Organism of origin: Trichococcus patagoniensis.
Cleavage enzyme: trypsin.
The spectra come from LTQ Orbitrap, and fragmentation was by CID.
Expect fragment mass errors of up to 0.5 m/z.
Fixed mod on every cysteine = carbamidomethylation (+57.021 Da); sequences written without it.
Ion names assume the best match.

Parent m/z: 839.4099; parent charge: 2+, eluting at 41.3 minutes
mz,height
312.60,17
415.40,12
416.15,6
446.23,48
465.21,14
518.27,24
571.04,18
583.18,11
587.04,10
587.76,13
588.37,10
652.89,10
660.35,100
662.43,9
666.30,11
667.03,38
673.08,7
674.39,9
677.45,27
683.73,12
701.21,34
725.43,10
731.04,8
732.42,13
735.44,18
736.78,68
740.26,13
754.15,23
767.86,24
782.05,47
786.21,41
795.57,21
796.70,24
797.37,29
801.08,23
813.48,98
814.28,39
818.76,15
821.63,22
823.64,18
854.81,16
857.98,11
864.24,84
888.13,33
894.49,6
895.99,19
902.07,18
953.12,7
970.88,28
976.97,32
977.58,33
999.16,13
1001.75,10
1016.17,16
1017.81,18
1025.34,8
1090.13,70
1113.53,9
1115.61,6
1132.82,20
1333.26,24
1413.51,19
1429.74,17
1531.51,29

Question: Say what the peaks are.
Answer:
y4 446.23
y6 +DV 660.35
y8 +GF 864.24
y9 +I 977.58
y12^2+ +NEI 667.03
y14^2+ +DN 782.05
b6 701.21
b14 1531.51
y13-H2O 1429.74
b5-NH3 571.04
b7-NH3 797.37
b10-H2O 1115.61
a6 673.08

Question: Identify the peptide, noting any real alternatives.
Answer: DDNNEIIGFDVDLAK, 99%

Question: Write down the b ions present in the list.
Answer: b6 and b14.

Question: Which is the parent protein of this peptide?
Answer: Amino acid ABC transporter substrate-binding protein (PAAT family) (C8U37_101158, A0A2T5IR90), residues 55 to 69.

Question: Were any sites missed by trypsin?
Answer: The peptide contains none.

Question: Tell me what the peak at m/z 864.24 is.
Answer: At m/z 864.24: y8, corresponding to the last 8 residues (GFDVDLAK), charge 1+.